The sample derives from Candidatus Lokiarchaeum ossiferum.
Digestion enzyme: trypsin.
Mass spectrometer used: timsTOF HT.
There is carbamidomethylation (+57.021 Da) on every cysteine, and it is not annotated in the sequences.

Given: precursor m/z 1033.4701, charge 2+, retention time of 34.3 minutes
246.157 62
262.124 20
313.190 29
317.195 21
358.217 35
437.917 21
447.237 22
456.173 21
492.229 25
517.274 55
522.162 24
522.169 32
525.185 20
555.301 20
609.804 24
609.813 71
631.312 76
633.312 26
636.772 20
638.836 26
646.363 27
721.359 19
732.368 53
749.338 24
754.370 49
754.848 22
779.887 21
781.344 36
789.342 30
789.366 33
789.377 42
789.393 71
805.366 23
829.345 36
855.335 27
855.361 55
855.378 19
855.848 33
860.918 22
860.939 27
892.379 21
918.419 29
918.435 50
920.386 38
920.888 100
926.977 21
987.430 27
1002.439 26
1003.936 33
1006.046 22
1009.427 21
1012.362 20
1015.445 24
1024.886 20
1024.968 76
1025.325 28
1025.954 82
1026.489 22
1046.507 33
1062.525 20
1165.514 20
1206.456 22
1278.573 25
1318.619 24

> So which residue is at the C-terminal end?
R, arginine.

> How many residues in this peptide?
Peptide length = 20 residues.

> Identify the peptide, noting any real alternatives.
ILMMGSDGSQQEGTNAEAAR
How sure: 0.99

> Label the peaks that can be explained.
prec-NH3^2: 1024.968
y6: 631.312
y2: 246.157
y5: 517.274
y7: 732.368
y9: 918.435
y8: 789.377
y18^2: 920.386
b3: 358.217
y10: 1046.507
y16^2: 789.342
b10-H2O: 1002.439
b6: 633.312
y13: 1318.619
b8: 805.366
y3: 317.195
b9: 892.379